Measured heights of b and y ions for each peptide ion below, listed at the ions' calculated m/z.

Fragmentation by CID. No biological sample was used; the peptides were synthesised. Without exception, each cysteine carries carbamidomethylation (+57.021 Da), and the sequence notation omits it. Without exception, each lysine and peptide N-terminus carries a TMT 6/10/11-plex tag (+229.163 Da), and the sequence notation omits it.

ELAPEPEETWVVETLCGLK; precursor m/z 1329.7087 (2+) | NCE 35
376.276 = 8 = y1+
472.297 = 56 = b2+
489.360 = 5 = y2+
543.334 = 100 = b3+
546.381 = 17 = y3+
640.387 = 4 = b4+
706.412 = 29 = y4+
769.429 = 74 = b5+
819.496 = 21 = y5+
866.482 = 1 = b6+
920.544 = 42 = y6+
945.498 = 4 = y14++
995.525 = 17 = b7+
1049.586 = 63 = y7+
1058.545 = 6 = y16++
1094.064 = 2 = y17++
1124.567 = 25 = b8+
1148.655 = 66 = y8+
1150.606 = 5 = y18++
1225.615 = 16 = b9+
1247.723 = 43 = y9+
1411.694 = 16 = b10+
1433.802 = 23 = y10+
1510.763 = 32 = b11+
1534.850 = 27 = y11+
1609.831 = 24 = b12+
1663.893 = 17 = y12+
1738.874 = 20 = b13+
1792.935 = 4 = y13+
1839.921 = 5 = b14+
1889.988 = 72 = y14+
1953.005 = 5 = b15+

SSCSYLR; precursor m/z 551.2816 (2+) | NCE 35
175.119 = 24 = y1+
288.203 = 6 = y2+
317.202 = 9 = b1+
349.668 = 2 = y5++
393.184 = 11 = y6++
404.234 = 9 = b2+
451.266 = 22 = y3+
538.298 = 19 = y4+
564.265 = 11 = b3+
651.297 = 46 = b4+
698.329 = 7 = y5+
785.361 = 26 = y6+
814.360 = 100 = b5+
927.444 = 67 = b6+

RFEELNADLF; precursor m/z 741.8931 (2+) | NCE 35
386.271 = 1 = b1+
452.758 = 2 = b5++
509.780 = 6 = b6++
545.298 = 3 = b7++
602.812 = 100 = b8++
659.354 = 30 = b9++
662.382 = 3 = b3+
692.361 = 1 = y6+
791.425 = 3 = b4+
904.509 = 2 = b5+
1018.552 = 2 = b6+
1089.589 = 2 = b7+
1204.616 = 6 = b8+